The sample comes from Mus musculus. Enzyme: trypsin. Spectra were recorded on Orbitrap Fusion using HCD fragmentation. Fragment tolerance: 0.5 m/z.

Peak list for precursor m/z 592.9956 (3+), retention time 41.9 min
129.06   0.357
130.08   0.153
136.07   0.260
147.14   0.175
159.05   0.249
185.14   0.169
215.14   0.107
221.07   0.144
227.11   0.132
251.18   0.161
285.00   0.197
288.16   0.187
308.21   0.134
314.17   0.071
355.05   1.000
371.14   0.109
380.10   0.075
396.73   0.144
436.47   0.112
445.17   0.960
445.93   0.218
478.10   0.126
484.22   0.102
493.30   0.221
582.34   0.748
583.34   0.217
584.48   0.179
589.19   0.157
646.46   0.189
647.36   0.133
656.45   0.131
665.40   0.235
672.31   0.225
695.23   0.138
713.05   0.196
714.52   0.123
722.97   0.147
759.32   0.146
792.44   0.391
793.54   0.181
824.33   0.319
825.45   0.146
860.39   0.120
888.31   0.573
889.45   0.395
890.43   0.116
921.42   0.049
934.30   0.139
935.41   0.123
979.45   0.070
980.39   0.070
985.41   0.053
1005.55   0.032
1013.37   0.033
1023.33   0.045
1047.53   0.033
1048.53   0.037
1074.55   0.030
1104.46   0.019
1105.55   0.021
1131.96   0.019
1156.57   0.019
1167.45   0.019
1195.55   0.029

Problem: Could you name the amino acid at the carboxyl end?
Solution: Lysine, symbol K.

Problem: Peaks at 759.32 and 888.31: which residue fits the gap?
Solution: The observed gap, 128.99, agrees with the residue mass of glutamate (E), 129.04.

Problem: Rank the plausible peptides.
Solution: TM[+15.9949]RPGLSEPPLPPLQK - 0.95

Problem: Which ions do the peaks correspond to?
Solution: 129.06 = y(1)-H2O | 147.14 = y(1) | 221.07 = a(2) | 371.14 = y(3)-NH3 | 380.10 = b(7)++ | 396.73 = y(7)++ | 445.17 = y(8)++ or b(8)++ | 484.22 = b(4)-H2O or b(9)-H2O++ | 493.30 = b(9)++ | 582.34 = y(5) | 583.34 = y(5) isotope | 672.31 = b(6) | 695.23 = b(13)++ or y(6) | 759.32 = b(7) | 792.44 = y(7) | 793.54 = y(7) isotope | 888.31 = b(8) | 985.41 = b(9) | 1105.55 = y(10) | 1195.55 = b(11)